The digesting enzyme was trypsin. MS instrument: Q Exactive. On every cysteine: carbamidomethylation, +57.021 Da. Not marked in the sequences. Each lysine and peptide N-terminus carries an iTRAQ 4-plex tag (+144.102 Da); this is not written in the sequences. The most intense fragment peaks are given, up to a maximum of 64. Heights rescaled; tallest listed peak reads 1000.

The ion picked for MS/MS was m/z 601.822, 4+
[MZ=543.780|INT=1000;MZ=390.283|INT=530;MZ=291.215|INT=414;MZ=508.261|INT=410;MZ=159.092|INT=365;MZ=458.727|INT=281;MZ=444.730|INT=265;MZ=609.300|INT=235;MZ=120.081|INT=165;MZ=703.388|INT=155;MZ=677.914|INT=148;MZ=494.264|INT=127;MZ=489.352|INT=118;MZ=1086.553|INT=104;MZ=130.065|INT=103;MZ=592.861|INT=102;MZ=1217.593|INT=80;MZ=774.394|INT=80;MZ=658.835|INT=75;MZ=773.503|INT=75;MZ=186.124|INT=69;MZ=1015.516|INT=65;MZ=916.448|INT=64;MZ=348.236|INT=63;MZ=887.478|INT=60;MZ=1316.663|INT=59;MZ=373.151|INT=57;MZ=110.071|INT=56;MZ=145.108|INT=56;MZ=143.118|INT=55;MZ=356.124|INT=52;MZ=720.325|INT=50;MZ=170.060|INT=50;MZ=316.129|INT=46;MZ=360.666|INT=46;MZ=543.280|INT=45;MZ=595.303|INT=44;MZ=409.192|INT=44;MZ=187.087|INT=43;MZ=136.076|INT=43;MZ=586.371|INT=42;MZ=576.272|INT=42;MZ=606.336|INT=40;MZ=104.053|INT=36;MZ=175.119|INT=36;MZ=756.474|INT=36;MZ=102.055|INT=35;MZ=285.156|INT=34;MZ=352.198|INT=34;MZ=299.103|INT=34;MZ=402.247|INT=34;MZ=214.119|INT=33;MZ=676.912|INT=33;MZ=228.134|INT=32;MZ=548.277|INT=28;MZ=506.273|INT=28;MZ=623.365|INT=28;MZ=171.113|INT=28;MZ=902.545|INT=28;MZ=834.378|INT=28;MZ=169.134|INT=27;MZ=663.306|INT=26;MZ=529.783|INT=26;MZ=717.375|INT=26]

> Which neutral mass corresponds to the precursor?
Multiplying (m/z − 1.00728) by 4 gives a neutral mass of 2403.259 Da.

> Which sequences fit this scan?
YMHSGPVVAMVWEGLNVVK
Assignment confidence: 0.99

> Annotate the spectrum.
102.055 → immonium E
104.053 → immonium M
110.071 → immonium H
136.076 → immonium Y
143.118 → int VA-CO
145.108 → cleaved tag
159.092 → immonium W
171.113 → int VA
186.124 → int NV-CO
214.119 → int NV
228.134 → int LN
285.156 → int GLN
291.215 → y1
316.129 → int WE
360.666 → b5^2
373.151 → int WEG
390.283 → y2
409.192 → b6^2
458.727 → b7^2
489.352 → y3
508.261 → b8^2
543.780 → b9^2
548.277 → a3
576.272 → b3
586.371 → y4-NH3
609.300 → b10^2
658.835 → b11^2
663.306 → b4
720.325 → b5
756.474 → y6-NH3
773.503 → y6
902.545 → y7
916.448 → b7
1015.516 → b8
1086.553 → b9
1217.593 → b10
1316.663 → b11

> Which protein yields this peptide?
Nucleoside diphosphate kinase A (Nme1, P15532), residues 67 to 85; it is shared, with other genes numbering 1.